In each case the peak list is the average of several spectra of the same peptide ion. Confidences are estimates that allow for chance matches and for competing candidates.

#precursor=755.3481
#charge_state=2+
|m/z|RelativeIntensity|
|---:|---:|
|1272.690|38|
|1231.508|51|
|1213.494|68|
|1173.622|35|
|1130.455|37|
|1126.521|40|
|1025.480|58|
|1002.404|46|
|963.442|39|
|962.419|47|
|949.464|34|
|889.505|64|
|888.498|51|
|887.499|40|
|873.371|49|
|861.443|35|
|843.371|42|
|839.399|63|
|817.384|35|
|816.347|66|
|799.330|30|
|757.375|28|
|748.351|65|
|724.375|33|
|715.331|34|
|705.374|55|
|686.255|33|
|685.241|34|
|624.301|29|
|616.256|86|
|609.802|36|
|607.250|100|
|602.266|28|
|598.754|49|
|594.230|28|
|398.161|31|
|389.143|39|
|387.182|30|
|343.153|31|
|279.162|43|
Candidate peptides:
1) EGMAGQELGEQTIF	90%
Mods: none
Chemical formula: C64H100N16O24S
Theoretical neutral mass: 1508.6817 Da
Share of listed intensity explained: 28%
Bonds covered: 6 of 13
Protein: Divinyl chlorophyllide a 8-vinyl-reductase, chloroplastic (DVR, B6SZW0)
Residues: 388-401
Organism: Zea mays
Peak labels: y2 = 279.162 | b4 = 389.143 | b7-H2O = 685.241 | b7-NH3 = 686.255 | b8-NH3 = 799.330 | b8 = 816.347 | b9 = 873.371 | b10 = 1002.404 | b11 = 1130.455 | b12-H2O = 1213.494 | b12 = 1231.508

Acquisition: The sample comes from Zea mays. Acquired with CID fragmentation.